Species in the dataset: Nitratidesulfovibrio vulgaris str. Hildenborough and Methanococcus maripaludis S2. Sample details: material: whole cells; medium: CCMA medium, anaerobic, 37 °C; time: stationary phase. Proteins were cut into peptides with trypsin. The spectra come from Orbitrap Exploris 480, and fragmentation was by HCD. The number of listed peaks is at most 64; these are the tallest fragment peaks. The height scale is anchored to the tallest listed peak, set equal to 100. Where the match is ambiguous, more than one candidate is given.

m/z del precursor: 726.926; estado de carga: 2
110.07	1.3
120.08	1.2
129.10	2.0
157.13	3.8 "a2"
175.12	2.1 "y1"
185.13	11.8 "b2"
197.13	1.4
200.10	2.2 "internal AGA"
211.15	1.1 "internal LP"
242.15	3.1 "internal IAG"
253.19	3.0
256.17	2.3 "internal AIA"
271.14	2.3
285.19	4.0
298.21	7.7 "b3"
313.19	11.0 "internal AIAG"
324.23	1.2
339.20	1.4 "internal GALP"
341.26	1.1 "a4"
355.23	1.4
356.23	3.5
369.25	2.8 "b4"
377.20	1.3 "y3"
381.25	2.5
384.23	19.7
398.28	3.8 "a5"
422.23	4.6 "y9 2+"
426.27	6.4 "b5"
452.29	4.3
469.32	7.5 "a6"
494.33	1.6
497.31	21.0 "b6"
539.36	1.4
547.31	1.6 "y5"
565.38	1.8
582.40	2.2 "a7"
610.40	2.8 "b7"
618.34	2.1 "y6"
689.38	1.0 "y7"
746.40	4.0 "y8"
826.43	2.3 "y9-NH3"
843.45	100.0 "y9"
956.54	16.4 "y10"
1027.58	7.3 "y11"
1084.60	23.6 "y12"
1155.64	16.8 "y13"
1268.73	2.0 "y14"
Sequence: IAIAGALPGAAGIAMR
ID confidence: 99%
Calculated monoisotopic mass: 1451.8283 Da | Bond coverage: 12 of 15 | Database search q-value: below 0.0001 | Taxon: Nitratidesulfovibrio vulgaris | Stretches of unproven order: I1-A2, G12-I13, A14-M15